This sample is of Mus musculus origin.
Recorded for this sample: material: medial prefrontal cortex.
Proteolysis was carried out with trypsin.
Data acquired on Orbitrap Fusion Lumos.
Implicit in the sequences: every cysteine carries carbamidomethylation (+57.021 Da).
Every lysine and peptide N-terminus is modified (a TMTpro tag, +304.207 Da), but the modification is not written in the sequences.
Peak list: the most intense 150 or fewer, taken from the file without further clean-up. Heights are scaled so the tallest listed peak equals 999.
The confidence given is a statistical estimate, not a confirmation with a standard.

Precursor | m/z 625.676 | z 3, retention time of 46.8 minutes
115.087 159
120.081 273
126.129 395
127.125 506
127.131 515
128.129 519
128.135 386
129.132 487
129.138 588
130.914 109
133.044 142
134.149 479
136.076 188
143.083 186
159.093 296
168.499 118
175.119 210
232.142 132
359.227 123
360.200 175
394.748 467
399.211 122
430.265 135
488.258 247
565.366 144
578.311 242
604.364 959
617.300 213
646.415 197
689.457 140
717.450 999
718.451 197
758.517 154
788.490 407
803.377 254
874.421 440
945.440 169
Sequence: ELGLAAAAAWEQQGR
Est. probability: 0.99
Competing matches: nothing close
Mods: only the fixed ones; Chemical formula: C76[13C]7H132N22[15N]2O25; Calculated monoisotopic mass: 1873.9971 Da; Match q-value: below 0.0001
Assigned peaks: 717.450 = b_4, 604.364 = b_3, 129.138 = tag reporter, 128.129 = tag reporter, 127.131 = tag reporter, 127.125 = tag reporter, 129.132 = tag reporter, 134.149 = tag reporter, 874.421 = y_7, 788.490 = b_5, 126.129 = tag reporter, 128.135 = tag reporter, 159.093 = W immonium, 803.377 = y_6, 488.258 = y_4, 617.300 = y_5, 175.119 = y_1, 718.451 = b_4 13C, 143.083 = internal AA, 360.200 = y_3, 945.440 = y_8, 115.087 = internal AA-CO, 689.457 = a_4, 232.142 = y_2